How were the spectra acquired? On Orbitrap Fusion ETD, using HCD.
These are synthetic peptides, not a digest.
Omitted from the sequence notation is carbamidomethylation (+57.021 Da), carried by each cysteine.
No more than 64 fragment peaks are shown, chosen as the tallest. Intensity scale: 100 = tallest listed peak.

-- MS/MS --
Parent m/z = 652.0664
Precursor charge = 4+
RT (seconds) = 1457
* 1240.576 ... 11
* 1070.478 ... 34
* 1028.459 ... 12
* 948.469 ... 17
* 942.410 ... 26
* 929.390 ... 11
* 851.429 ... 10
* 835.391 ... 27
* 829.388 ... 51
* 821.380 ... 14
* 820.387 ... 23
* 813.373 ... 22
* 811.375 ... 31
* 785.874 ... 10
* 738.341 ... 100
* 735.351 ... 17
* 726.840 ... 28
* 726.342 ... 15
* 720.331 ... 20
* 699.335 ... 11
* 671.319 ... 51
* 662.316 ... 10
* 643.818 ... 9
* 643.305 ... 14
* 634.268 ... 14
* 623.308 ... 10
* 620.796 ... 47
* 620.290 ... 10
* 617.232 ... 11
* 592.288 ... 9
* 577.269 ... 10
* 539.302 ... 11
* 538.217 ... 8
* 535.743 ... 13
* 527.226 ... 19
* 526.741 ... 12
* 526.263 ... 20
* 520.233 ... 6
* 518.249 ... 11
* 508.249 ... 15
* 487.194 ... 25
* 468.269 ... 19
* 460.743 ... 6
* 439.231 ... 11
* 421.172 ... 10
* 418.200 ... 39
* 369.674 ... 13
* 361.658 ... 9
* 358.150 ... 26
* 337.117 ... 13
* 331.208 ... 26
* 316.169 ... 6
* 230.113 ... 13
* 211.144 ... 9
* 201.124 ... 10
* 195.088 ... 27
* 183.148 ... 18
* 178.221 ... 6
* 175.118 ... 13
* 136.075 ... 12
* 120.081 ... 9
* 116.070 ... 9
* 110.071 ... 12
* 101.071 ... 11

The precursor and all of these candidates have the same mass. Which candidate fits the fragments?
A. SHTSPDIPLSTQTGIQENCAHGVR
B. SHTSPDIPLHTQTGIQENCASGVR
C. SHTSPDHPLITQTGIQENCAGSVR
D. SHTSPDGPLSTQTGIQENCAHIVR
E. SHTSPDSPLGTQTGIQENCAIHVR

Which one? A, SHTSPDIPLSTQTGIQENCAHGVR. b and y ions matched to peaks: 23 for A, 10 for B, 2 for C, 2 for D and 2 for E.

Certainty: very high, 99%
Peak assignments:
175.118 y1
331.208 y3
468.269 y4
539.302 y5
699.335 y6
813.373 y7
942.410 y8
1070.478 y9
535.743 y9(2+)
592.288 y10(2+)
1240.576 y11
620.796 y11(2+)
671.319 y12(2+)
735.351 y13(2+)
785.874 y14(2+)
829.388 y15(2+)
623.308 y17(3+)
738.341 b7
369.674 b7(2+)
835.391 b8
418.200 b8(2+)
948.469 b9
518.249 b10(2+)
526.741 y9-H2O(2+)
527.226 y9-NH3(2+)
662.316 y12-H2O(2+)
726.342 y13-H2O(2+)
726.840 y13-NH3(2+)
820.387 y15-H2O(2+)
720.331 b7-H2O
183.148 internal IP-CO
195.088 internal HG
201.124 internal LS
211.144 internal IP
230.113 internal TQ
101.071 imm. Q
110.071 imm. H